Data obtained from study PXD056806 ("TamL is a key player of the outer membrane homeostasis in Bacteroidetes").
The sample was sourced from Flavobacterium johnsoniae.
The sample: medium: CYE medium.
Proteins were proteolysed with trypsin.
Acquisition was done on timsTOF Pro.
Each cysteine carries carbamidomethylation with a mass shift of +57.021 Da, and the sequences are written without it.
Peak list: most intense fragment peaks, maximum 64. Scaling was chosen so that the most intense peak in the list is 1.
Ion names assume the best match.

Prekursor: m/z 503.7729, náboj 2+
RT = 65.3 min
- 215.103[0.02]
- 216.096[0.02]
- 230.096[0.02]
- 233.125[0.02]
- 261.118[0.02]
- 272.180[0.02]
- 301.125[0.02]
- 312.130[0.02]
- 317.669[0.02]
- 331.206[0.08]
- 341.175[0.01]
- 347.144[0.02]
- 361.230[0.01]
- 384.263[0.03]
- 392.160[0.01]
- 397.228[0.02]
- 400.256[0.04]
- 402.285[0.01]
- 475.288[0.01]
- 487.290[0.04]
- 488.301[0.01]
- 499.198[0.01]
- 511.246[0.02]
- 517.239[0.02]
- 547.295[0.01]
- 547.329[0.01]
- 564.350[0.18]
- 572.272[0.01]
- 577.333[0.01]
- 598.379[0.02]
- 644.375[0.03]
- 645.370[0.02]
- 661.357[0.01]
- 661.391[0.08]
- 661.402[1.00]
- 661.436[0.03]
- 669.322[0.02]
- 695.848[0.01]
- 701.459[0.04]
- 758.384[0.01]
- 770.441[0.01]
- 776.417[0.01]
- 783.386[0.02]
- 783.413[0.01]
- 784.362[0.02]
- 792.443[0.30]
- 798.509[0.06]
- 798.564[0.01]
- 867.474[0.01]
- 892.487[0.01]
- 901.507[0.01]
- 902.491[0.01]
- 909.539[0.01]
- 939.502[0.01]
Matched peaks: y4+ 564.350, y5+ +P 661.402, y5++ 331.206, y6+ +M 792.443, b2+ +DV 215.103, y3-NH3+ 384.263, y4-NH3+ 547.329, y5-NH3+ 644.375, int MPY 392.160, int PYLI 487.290
ID: DVMPYLIR
Confidence: 90%
Formula: C46H75N11O12S; Monoisotopic mass: 1005.5317 Da; Mass error: -0.5 ppm; Explained intensity: 67%; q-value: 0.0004; Observed mass: 1005.531 Da